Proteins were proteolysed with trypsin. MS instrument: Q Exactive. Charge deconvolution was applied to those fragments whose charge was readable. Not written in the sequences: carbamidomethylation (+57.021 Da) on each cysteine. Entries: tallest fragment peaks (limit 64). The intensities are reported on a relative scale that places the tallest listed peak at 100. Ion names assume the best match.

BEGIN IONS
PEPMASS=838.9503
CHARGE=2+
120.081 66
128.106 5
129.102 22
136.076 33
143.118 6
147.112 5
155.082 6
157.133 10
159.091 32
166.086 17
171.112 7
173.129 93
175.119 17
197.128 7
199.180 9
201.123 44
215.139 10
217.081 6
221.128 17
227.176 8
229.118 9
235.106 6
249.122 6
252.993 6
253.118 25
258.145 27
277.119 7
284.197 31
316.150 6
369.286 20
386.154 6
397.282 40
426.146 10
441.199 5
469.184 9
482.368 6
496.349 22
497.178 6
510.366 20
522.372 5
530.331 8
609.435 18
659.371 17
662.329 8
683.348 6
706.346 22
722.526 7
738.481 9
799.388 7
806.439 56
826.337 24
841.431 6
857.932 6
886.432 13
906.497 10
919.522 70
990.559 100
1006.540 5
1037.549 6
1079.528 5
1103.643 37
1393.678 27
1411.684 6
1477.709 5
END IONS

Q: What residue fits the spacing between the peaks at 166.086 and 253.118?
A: A difference of 87.032 is observed; it matches serine (S), residue mass 87.032.

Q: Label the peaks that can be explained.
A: 166.086 = y1+ | 253.118 = y2+ | 441.199 = y4+ | 826.337 = y8+ | 227.176 = b2+ | 284.197 = b3+ | 397.282 = b4+ | 510.366 = b5+ | 722.526 = b7+ | 235.106 = y2-H2O+ | 199.180 = a2+ | 369.286 = a4+ | 482.368 = a5+ | 120.081 = immonium F

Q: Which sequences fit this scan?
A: ILGLILVEPCGATSSF
Match probability: 0.95

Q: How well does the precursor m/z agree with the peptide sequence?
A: Theoretical m/z = 838.9500, thus error = +0.3 ppm.

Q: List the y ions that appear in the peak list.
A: y1, y2, y4 and y8.